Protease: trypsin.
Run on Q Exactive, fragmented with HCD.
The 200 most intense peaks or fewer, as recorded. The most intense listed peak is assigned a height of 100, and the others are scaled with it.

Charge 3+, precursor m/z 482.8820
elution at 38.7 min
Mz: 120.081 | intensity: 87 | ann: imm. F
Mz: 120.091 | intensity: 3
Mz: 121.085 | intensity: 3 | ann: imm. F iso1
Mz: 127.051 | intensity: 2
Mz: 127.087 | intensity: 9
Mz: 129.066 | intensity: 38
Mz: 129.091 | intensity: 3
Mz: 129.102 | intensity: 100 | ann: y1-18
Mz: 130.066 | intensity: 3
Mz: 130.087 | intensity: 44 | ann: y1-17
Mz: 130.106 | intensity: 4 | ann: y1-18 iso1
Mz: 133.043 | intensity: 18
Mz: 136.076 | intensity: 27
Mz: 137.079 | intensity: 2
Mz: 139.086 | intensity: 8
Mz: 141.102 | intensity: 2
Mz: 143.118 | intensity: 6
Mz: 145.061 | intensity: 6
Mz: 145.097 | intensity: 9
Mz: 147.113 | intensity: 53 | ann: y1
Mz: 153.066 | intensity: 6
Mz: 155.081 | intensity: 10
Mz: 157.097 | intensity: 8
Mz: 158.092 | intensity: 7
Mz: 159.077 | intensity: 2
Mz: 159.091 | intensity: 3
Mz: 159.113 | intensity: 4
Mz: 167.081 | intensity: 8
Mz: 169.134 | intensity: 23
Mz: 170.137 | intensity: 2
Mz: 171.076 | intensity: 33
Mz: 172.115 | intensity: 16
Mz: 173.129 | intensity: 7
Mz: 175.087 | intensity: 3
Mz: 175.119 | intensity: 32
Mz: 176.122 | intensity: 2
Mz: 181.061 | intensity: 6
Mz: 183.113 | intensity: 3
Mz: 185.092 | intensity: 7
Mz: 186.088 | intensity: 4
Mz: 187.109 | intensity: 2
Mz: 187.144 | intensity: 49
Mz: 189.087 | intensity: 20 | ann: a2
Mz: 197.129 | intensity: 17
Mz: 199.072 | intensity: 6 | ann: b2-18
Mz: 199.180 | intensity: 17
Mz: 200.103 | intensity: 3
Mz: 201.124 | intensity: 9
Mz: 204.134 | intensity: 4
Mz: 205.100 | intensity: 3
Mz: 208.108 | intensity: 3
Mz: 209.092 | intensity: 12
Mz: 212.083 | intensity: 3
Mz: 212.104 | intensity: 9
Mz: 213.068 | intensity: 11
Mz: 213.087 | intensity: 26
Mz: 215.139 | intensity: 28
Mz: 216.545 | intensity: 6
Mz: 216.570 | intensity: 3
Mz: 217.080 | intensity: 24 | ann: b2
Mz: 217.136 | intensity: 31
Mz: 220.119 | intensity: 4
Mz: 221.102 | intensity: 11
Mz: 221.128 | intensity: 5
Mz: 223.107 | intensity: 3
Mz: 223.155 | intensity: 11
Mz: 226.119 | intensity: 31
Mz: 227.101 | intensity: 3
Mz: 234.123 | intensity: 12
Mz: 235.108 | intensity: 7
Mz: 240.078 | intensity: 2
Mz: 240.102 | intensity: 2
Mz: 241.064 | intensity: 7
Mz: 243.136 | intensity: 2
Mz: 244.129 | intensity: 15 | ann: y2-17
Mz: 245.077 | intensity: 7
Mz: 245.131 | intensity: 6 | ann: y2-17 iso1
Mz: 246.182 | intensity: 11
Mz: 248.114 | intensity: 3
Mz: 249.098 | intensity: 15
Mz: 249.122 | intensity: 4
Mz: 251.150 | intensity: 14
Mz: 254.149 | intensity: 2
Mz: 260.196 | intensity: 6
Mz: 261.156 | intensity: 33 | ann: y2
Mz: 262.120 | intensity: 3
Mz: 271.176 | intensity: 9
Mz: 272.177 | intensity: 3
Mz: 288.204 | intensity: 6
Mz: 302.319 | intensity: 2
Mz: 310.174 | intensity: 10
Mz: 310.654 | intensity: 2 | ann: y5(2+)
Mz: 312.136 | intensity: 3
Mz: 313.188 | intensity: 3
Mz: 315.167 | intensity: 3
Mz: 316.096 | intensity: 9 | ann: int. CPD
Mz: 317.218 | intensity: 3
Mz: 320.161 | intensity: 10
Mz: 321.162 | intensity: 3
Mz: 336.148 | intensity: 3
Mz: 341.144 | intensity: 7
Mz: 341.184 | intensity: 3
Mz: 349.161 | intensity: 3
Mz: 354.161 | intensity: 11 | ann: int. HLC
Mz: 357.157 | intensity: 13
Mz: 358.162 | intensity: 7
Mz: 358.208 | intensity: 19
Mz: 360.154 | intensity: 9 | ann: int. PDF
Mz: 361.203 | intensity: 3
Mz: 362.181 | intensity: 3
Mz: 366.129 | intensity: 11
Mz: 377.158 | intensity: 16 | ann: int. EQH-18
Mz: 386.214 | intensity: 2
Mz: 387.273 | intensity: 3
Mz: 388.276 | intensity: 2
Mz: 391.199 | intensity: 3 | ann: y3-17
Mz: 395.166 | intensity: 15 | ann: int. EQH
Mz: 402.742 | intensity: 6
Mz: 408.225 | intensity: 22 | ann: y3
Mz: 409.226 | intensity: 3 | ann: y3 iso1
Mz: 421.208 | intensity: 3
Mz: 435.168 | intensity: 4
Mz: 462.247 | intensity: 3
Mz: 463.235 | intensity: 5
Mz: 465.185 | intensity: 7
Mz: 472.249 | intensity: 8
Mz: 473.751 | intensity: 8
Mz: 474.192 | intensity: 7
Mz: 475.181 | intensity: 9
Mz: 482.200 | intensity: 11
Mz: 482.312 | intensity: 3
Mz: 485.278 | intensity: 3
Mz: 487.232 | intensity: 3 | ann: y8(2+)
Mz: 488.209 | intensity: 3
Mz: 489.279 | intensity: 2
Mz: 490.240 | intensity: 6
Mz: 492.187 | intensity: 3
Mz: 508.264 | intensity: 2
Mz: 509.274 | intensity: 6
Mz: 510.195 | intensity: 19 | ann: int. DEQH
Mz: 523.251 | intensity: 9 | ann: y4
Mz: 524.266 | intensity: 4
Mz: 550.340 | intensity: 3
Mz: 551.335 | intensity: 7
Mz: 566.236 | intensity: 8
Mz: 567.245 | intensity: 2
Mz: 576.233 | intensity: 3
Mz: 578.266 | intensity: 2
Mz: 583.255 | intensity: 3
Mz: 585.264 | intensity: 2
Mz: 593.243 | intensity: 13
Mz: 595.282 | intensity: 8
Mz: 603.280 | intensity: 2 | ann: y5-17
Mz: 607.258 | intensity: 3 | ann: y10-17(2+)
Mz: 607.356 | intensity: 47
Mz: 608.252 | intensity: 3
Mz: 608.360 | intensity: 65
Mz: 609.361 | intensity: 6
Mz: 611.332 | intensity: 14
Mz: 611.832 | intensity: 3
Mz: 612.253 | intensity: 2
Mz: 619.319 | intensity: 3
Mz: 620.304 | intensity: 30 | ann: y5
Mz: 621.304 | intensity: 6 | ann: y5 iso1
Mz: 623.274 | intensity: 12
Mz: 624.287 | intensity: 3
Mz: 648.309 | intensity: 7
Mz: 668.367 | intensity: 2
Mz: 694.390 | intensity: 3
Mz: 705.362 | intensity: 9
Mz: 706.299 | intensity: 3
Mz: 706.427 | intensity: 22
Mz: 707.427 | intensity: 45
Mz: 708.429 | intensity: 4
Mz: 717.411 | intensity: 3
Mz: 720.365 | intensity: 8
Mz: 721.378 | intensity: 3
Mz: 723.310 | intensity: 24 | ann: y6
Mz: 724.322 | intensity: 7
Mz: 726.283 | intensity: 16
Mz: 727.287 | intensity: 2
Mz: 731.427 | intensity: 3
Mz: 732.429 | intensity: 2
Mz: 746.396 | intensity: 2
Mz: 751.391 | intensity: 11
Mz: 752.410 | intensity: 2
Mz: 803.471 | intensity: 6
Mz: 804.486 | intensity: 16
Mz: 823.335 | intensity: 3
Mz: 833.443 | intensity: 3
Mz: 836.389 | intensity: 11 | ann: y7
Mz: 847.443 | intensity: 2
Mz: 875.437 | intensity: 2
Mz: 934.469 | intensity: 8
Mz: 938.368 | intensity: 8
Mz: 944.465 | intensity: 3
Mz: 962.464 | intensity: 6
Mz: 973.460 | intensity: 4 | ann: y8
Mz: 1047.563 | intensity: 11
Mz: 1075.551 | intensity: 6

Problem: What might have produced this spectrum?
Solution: TDEQHLCPDFNK (firm)